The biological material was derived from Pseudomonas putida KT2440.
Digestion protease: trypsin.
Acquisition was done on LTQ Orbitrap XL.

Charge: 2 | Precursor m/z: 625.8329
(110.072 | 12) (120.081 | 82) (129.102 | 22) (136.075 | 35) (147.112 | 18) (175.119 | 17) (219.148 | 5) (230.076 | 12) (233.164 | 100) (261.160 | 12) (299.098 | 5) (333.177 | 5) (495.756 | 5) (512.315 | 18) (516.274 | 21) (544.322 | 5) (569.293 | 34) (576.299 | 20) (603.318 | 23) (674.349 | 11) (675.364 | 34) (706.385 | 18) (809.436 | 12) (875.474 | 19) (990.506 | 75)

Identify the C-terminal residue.
Lysine, written K.

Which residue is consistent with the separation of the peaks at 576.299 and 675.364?
That is a gap of 99.065, so it matches valine (V) (residue mass 99.068).

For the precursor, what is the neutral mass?
Result 1249.651 Da; calc: (m/z − 1.00728) × 2.

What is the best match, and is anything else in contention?
LFDSLVKDGEK (firm)

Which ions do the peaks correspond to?
120.081 is imm. F; 129.102 is y1-H2O; 147.112 is y1; 233.164 is a2; 261.160 is b2; 333.177 is y3; 495.756 is y9^2; 569.293 is y10^2; 576.299 is b5; 675.364 is b6; 875.474 is y8; 990.506 is y9